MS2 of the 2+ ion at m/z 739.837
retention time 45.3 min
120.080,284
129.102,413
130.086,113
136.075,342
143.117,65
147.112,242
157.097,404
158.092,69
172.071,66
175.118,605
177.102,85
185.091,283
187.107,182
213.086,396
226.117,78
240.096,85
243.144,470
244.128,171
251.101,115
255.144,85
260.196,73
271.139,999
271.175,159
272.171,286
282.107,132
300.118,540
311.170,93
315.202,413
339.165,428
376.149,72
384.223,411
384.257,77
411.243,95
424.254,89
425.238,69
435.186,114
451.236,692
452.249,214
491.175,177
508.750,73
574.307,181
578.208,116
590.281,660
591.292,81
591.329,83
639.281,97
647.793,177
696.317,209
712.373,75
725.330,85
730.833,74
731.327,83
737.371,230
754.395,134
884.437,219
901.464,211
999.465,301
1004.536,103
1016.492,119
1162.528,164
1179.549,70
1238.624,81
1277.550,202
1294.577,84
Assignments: [(451.236, "y6 2+"), (590.281, "y8 2+"), (175.118, "y1"), (300.118, "b3"), (157.097, "a2"), (213.086, "internal-PD"), (136.075, "immonium Y"), (999.465, "y7-NH3"), (272.171, "y2"), (120.080, "immonium F"), (185.091, "b2"), (737.371, "y5-NH3"), (884.437, "y6-NH3"), (901.464, "y6"), (696.317, "y10 2+"), (1277.550, "y9-NH3"), (574.307, "y4-NH3"), (647.793, "y9 2+"), (491.175, "internal-PDYD"), (1162.528, "y8-NH3"), (754.395, "y5"), (282.107, "b3-H2O"), (1016.492, "y7"), (578.208, "b5"), (639.281, "y9-NH3 2+"), (411.243, "y3-NH3"), (255.144, "y2-NH3"), (1294.577, "y9"), (591.329, "y4"), (731.327, "parent-NH3 2+"), (730.833, "parent-H2O 2+"), (508.750, "y7 2+"), (376.149, "internal-PDY"), (1179.549, "y8"), (158.092, "y1-NH3")]
Peptide candidates: {"SPDYDFYYRPR": 0.99}
PTMs: none | Molecular formula: C69H91N17O20 | Calculated monoisotopic mass: 1477.6626 Da | Organism: Homo sapiens | Measured neutral mass: 1477.659 Da | Order not fixed by the main ion series: Y8-R9

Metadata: In terms of species, the sample is from Homo sapiens. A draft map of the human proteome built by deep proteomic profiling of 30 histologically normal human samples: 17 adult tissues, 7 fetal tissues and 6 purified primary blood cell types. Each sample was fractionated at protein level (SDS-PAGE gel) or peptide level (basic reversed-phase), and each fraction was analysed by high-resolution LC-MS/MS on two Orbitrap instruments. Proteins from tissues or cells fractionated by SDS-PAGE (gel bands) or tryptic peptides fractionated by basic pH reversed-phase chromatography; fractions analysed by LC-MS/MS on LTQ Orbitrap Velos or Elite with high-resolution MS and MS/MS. Experimental condition: clinical group: histologically normal; time: adult; material: heart; extract: basic reversed-phase peptide fractionation; method: basic reversed-phase fractionation, LTQ Orbitrap Elite; fraction: 01. Method used for fragmentation: HCD.